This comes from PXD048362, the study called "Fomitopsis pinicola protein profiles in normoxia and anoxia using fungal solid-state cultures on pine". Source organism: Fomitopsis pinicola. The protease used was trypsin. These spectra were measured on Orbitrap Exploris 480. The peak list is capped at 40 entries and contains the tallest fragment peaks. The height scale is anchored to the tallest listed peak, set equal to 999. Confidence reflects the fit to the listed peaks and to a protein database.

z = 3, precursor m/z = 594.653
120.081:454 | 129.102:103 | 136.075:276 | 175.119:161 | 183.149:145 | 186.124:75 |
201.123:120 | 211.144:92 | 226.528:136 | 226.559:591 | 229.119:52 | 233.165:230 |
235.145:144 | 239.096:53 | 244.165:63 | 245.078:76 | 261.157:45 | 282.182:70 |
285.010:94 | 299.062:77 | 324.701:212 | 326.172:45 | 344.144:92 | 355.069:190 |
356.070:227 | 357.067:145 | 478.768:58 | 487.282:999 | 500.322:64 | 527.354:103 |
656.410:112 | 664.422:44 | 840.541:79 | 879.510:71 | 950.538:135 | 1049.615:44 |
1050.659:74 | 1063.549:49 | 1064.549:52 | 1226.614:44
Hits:
- FLDLDEVASQHPLGLK [0.90]
Mods: none
Molecular formula: C81H128N20O25
Monoisotopic mass: 1780.9359 Da
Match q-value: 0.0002
Neutral mass: 1780.937 Da
Order not fixed by the main ion series: F1-L2, D3-E6, S9-Q10, P12-K16
Peak assignments: 527.354 y(5), 664.422 y(6), 879.510 y(8), 950.538 y(9), 1049.615 y(10), 261.157 b(2), 129.102 y(1)-H2O, 233.165 a(2), 120.081 imm(F)